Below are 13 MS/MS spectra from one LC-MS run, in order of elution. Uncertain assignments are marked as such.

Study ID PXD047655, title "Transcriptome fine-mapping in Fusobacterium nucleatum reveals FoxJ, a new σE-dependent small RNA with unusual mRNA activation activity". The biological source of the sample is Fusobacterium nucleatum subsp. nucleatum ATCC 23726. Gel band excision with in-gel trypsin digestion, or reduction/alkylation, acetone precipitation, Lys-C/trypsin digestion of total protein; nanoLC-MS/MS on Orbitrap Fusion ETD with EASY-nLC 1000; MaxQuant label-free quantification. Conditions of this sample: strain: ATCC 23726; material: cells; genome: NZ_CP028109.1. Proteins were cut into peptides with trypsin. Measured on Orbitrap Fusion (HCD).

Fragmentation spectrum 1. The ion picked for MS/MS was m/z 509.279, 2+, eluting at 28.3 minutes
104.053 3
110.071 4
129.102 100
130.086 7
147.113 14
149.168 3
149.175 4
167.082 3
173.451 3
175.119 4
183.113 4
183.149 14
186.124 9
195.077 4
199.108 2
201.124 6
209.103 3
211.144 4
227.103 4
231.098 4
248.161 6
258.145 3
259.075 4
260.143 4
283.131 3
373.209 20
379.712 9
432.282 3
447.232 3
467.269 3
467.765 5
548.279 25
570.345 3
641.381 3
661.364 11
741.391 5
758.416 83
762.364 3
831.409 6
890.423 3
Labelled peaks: {"y7": 758.416, "y5": 548.279, "y6": 661.364, "y7++": 379.712, "y7-NH3": 741.391, "y1": 175.119, "b2": 260.143, "imm M": 104.053, "y4": 447.232}
Ranking:
#1 MKPITNGTR (highly likely)

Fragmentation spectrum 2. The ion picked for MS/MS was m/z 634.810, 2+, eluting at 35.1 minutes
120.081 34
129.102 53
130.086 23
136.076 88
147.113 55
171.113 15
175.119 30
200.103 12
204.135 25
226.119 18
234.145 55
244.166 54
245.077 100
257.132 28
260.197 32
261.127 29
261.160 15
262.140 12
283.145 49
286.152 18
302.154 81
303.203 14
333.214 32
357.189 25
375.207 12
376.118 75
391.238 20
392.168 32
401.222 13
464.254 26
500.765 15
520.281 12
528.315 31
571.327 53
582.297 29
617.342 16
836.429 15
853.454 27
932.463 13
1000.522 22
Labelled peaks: no ion series assigned
Ranking: no peptide assigned

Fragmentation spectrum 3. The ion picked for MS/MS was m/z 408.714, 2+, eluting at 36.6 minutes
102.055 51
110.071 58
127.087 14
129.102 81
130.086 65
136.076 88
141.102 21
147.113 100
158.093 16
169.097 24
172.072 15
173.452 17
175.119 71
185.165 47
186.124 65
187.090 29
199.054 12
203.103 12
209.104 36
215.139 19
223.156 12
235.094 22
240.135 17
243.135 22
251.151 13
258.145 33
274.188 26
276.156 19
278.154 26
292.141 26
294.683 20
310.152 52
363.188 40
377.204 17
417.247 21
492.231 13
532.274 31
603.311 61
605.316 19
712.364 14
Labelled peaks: {"y1": 175.119, "a2": 186.124, "y5": 603.311, "imm E": 102.055, "y3": 417.247, "y1-NH3": 158.093}
Ranking:
#1 NVGELER (about even)

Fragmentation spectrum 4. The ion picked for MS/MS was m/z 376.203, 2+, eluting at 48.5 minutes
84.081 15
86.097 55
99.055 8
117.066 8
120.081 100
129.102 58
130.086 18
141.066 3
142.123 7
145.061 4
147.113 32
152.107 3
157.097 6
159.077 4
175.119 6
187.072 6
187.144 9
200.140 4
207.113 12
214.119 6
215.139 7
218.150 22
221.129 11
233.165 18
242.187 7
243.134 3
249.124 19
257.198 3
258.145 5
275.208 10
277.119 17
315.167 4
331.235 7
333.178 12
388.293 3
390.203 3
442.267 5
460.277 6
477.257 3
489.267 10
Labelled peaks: {"imm F": 120.081, "y1-H2O": 129.102, "imm L/I": 86.097, "y1": 147.113, "y2": 218.150, "int. FE-CO": 249.124, "y1-NH3": 130.086, "int. FE": 277.119, "imm K-NH3": 84.081, "a2": 117.066, "int. EI-CO": 215.139, "y3": 331.235, "y4": 460.277, "y4-H2O": 442.267, "y2-H2O": 200.140, "b2": 145.061, "int. FEI": 390.203, "int. EI": 243.134}
Ranking:
#1 GSFEIAK (highly likely)

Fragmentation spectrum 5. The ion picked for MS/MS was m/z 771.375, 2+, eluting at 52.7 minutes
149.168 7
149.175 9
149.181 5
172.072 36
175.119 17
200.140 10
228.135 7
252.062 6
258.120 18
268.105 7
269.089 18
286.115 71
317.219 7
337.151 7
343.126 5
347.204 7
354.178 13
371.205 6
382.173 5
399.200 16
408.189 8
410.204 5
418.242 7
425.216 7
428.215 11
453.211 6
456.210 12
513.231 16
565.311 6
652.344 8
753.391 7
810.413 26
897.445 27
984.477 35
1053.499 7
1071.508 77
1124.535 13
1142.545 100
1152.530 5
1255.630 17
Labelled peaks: no ion series assigned
Ranking: no confident match
A peptide near this m/z would explain some peaks: NGNIASSSGTSFATAR/2 at m/z 770.87, with b2 172.072, y1 175.119, b3 286.115, y3 347.204, b4 399.200, y4 418.242, y5 565.311, y6 652.344, y7 753.391, y8 810.413, y9 897.445, y10 984.477, y11 1071.508, y12 1142.545, y13 1255.630

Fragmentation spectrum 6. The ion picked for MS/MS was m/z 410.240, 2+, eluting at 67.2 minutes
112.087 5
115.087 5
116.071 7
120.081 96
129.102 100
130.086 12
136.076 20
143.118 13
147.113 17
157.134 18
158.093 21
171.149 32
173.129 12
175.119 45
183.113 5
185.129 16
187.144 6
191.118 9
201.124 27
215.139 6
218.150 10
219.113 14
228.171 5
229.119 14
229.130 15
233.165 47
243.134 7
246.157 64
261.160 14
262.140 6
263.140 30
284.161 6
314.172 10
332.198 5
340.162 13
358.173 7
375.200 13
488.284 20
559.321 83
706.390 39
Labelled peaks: {"imm F": 120.081, "y5": 559.321, "y2": 246.157, "a2": 233.165, "y1": 175.119, "y6": 706.390, "y1-NH3": 158.093, "y4": 488.284, "int. AI-CO": 157.134, "int. AI": 185.129, "y2-NH3": 229.130, "int. FA": 219.113, "b2": 261.160, "y3": 375.200, "int. AIE": 314.172, "int. FA-CO": 191.118, "y3-NH3": 358.173, "int. IE": 243.134, "int. IE-CO": 215.139, "imm R-NH3": 112.087, "b3": 332.198}
Ranking:
#1 IFAIEAR (highly likely)

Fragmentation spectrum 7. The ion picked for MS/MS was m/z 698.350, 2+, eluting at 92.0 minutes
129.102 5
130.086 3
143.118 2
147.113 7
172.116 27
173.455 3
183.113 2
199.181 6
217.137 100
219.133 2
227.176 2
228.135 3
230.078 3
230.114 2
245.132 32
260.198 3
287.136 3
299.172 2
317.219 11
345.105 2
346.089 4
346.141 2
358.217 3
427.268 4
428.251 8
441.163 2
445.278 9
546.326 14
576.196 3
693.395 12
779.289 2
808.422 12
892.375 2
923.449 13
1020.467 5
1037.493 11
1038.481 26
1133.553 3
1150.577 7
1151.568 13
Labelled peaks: {"a2": 217.137, "b2": 245.132, "y5": 546.326, "y8": 923.449, "y6": 693.395, "y7": 808.422, "y3": 317.219, "y9": 1037.493, "y4": 445.278, "y4-NH3": 428.251, "y10": 1150.577, "y1": 147.113, "int. LL-CO": 199.181, "y1-H2O": 129.102, "y9-NH3": 1020.467, "y4-H2O": 427.268, "y1-NH3": 130.086, "b3": 358.217, "int. TQG": 287.136, "y2": 260.198, "int. LN": 228.135, "int. ND": 230.078, "y10-NH3": 1133.553, "int. NDD": 345.105, "int. TQ": 230.114, "int. LL": 227.176, "int. QGL": 299.172}
Ranking:
#1 MLLNDDFTQGLK as its M+1 isotope (highly likely)

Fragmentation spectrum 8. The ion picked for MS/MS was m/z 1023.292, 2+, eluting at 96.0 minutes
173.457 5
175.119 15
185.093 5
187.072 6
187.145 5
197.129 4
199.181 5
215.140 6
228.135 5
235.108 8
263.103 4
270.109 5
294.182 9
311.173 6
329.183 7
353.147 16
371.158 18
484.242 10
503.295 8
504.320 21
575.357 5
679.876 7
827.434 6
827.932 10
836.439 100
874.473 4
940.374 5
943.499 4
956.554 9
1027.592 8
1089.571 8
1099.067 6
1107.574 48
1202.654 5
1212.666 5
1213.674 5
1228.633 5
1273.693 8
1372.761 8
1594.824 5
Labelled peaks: no ion series assigned
Ranking: no reliable match

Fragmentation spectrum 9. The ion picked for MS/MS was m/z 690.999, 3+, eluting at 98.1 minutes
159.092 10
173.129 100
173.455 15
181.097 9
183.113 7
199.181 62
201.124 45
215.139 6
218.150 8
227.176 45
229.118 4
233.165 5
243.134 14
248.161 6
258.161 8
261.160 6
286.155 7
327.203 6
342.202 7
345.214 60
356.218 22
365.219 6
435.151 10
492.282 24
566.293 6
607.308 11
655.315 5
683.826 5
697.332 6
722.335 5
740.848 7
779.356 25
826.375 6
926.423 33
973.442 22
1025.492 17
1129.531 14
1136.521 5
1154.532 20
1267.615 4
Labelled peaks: no ion series assigned
Ranking: no confident match
A peptide near this m/z would explain some peaks: ILEVFGDDFPTK/2 at m/z 690.86, with b2 227.176, y2 248.161, y3 345.214, b3 356.218, y4 492.282, y5 607.308, y6 722.335, y7 779.356, y8 926.423, y9 1025.492, y10 1154.532, y11 1267.615

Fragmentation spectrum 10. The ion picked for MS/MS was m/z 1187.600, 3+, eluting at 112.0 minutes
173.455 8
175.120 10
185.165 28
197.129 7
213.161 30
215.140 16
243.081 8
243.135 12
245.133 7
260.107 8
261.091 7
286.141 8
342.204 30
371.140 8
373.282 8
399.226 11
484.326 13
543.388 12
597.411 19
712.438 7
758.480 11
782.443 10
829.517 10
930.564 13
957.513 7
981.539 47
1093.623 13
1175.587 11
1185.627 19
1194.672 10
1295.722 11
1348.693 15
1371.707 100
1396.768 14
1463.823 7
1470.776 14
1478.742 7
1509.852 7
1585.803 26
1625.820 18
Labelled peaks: no ion series assigned
Ranking: no peptide assigned
A peptide near this m/z would explain some peaks: LVEMQSEGGAAGTVHGSLEAGALTTTYTASQGLLLK/3 at m/z 1187.95, with b2 213.161, b3 342.204, y3 373.282, y5 543.388, y7 758.480, y8 829.517, y9 930.564, y10 1093.623, y11 1194.672, y12 1295.722, y13 1396.768, y14 1509.852

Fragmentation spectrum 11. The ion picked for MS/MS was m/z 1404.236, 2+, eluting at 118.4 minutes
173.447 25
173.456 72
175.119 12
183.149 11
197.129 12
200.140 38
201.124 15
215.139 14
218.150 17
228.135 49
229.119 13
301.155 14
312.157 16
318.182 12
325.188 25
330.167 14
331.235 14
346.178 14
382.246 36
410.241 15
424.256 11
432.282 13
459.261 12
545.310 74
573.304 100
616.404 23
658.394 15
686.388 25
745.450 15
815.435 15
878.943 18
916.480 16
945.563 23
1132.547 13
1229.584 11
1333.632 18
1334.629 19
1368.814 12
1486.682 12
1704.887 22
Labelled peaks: no ion series assigned
Ranking: no reliable match

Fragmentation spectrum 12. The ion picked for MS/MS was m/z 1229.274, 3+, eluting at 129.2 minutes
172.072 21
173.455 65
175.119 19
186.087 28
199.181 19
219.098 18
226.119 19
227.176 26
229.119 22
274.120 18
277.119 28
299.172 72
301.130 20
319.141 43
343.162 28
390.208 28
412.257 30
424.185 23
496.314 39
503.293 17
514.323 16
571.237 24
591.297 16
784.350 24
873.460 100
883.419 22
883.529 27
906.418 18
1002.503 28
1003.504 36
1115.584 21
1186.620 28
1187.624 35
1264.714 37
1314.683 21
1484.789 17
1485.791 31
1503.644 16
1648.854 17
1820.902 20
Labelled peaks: no ion series assigned
Ranking: none found

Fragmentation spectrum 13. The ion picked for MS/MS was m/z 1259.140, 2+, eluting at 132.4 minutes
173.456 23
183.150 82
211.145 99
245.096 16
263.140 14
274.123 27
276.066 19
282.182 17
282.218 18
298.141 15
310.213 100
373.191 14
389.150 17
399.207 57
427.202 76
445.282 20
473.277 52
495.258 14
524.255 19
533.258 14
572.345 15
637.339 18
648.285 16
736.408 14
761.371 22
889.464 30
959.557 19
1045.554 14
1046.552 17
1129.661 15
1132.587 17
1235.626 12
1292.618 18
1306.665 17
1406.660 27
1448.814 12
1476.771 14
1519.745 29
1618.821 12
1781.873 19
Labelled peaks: no ion series assigned
Ranking: unassigned